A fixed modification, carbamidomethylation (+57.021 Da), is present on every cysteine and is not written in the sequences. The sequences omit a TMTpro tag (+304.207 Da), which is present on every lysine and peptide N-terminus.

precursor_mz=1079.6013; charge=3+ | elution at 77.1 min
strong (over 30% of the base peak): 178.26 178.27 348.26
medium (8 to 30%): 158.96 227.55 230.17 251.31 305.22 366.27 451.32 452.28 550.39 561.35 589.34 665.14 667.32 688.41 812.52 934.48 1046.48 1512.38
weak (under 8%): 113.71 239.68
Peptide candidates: {"FHVMDVQGSTEASAIKDYVVK": "90%"}
Modifications: only the fixed ones
Monoisotopic mass: 3235.7733 Da
Explained intensity: 29%
Cleavages seen: 7 of 20
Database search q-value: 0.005
Source protein: Protein disulfide-isomerase A4 (Pdia4, P08003)
Location: 364-384
Taxon: Mus musculus
Labelled peaks: 305.22 (tag ion), 451.32 (y1), 452.28 (b1), 550.39 (y2), 561.35 (a2), 589.34 (b2), 688.41 (b3), 812.52 (y4), 934.48 (b5)

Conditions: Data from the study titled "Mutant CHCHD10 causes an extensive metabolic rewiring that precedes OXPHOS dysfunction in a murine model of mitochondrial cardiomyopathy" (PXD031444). The sample originates from Mus musculus. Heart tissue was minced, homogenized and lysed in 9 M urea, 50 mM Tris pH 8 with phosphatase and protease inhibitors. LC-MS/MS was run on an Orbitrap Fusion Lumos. Recorded for this sample: material: heart. Proteins were subjected to digestion with trypsin. Note that the data were acquired on Orbitrap Fusion Lumos with HCD fragmentation.